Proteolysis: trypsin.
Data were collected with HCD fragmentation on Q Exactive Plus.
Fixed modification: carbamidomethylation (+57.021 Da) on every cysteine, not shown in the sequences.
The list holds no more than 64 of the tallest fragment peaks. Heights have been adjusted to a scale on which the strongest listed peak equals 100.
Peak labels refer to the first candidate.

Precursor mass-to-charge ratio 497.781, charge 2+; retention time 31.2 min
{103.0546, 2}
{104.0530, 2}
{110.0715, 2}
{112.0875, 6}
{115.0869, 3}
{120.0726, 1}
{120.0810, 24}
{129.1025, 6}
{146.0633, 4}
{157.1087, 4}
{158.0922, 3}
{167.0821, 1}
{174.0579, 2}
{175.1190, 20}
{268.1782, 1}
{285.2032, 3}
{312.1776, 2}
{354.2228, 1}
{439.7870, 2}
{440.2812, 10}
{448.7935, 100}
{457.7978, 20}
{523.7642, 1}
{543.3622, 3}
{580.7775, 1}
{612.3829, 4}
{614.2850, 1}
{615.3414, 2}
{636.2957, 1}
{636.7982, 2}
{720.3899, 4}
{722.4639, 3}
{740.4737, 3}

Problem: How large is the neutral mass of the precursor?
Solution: 993.547 Da, from (m/z − 1.00728) × 2.

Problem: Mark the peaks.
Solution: 448.7935 = prec-H3PO4 2+, 175.1190 = y(1), 112.0875 = immonium R-NH3, 612.3829 = y(6)-H3PO4, 157.1087 = y(1)-H2O, 722.4639 = b(7)-H3PO4, 285.2032 = b(2), 740.4737 = y(7)-H3PO4, 158.0922 = y(1)-NH3, 543.3622 = y(5), 354.2228 = b(3)-H3PO4, 268.1782 = b(2)-NH3

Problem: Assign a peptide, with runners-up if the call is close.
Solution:
* RKS[+79.9663]ALALR 0.99

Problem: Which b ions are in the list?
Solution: b2.

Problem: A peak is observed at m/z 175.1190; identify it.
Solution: The peak at m/z 175.1190 is y(1): the last residue (R), charge 1+.